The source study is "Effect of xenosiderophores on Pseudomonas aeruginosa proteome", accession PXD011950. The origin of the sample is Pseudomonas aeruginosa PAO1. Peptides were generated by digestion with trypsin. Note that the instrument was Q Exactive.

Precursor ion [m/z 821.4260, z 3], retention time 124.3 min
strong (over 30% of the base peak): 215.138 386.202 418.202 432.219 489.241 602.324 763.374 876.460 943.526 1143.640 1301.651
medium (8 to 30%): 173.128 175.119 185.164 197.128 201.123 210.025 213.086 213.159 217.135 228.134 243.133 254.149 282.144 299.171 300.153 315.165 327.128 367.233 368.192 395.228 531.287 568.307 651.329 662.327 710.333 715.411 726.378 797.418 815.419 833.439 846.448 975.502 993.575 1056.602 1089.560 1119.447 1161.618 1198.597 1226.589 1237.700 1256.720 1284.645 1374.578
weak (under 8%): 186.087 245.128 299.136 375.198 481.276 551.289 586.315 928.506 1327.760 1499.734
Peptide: EIGLFTTAINTPDNVLTMVGNNK
Match confidence: 99%
Not ruled out: -
PTMs: none | Chemical formula: C107H176N28O36S | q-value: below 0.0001 | Taxon: Pseudomonas aeruginosa
Peak labels:
876.460  y8
763.374  y7
1301.651  y12
432.219  y4
215.138  a2
662.327  y6
531.287  y5
327.128  PDN internal
282.144  b3-H2O
300.153  b3
395.228  b4-H2O
815.419  y15++
299.171  AIN internal
651.329  y12++
1089.560  y10
243.133  b2
833.439  b8
1161.618  b11
928.506  b9-H2O
375.198  y3